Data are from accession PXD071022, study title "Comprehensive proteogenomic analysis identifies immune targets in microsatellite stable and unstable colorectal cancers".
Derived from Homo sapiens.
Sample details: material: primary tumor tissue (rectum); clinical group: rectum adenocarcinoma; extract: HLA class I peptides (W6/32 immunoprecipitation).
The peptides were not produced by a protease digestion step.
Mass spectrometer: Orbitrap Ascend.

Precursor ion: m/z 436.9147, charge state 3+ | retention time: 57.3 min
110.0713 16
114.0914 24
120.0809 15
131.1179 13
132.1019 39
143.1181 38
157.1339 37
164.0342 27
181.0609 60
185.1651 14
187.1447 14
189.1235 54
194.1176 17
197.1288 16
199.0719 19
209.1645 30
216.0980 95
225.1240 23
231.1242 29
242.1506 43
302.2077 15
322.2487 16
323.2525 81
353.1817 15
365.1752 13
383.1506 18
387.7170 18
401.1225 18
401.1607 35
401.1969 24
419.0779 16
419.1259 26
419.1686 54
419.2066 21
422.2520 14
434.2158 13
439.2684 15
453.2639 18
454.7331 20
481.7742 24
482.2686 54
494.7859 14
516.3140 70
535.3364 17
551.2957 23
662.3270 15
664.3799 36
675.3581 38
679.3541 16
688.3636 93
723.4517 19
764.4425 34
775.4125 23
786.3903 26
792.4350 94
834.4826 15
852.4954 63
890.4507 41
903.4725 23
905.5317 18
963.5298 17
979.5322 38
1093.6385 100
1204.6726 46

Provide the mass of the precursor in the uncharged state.
The neutral mass is 1307.722 Da, from (m/z − 1.00728) × 3.

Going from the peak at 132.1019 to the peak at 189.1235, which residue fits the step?
The residue matching the gap of 57.0216 is glycine (G), residue mass 57.0215.

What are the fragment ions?
1093.6385 y10, 216.0980 b2, 852.4954 y8, 482.2686 y9-NH3^2, 189.1235 y2, 1204.6726 y11-NH3, 890.4507 b8-H2O, 132.1019 y1, 114.0914 y1-H2O, 481.7742 y9-H2O^2, 454.7331 b8^2, 199.0719 b2-NH3, 723.4517 y7, 963.5298 y9-NH3, 110.0713 immonium H, 834.4826 y8-H2O, 302.2077 y3, 422.2520 int GKHV

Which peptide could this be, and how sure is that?
  SQLQEGKHVIGL (very high, 99%)

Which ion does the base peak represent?
m/z 1093.6385 is y10: the last 10 residues (LQEGKHVIGL), charge 1+.

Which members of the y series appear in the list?
y1, y2, y3, y7, y8 and y10.

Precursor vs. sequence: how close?
m/z calculated: 436.9139. Resulting error: +1.9 ppm.

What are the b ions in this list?
b2 and b8.